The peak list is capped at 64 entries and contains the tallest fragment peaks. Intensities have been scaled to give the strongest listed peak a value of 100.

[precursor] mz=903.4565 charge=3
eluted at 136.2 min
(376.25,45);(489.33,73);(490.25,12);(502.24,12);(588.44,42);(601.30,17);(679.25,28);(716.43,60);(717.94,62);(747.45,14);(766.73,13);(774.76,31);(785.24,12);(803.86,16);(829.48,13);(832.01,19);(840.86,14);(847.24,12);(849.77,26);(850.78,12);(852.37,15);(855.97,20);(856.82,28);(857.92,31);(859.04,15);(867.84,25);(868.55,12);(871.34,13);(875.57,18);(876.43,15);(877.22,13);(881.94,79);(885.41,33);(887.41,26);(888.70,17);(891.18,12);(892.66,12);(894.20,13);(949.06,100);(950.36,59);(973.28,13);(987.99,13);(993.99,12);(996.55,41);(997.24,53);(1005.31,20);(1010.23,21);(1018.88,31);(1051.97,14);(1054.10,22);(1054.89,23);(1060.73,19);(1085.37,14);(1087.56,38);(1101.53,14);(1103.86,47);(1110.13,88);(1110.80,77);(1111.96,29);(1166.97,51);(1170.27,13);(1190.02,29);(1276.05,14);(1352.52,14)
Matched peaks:
376.25 → y1
489.33 → y2
490.25 → y2 M+1
502.24 → b5
588.44 → y3
601.30 → b6
716.43 → y4
829.48 → y5
852.37 → y13++
987.99 → b19-H2O++
997.24 → b19++
1005.31 → b10
1018.88 → y16++
1051.97 → b20-H2O++
1054.89 → y17++
1101.53 → b21-H2O++
1103.86 → y18++
1110.80 → b21++
1166.97 → b22++
Peptide call: TSDVVVAGEFDQGSDEENIQVLK[TMT6plex] 90%
Matched intensity: 35%
Backbone bonds with an ion: 9 of 22

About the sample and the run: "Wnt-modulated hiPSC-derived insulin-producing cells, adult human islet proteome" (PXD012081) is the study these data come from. Taxon: Homo sapiens. Conditions of this sample: run type: fraction series; material: hiPSC-derived pancreatic endocrine cells and adult pancreatic islets (mixed in TMT pool); extract: basic pH reversed-phase peptide fraction. The proteins were cleaved with trypsin. The peptide ions were fragmented by CID; the mass spectrometer was Orbitrap Fusion. The fragment scans are low resolution (about ±0.5 m/z).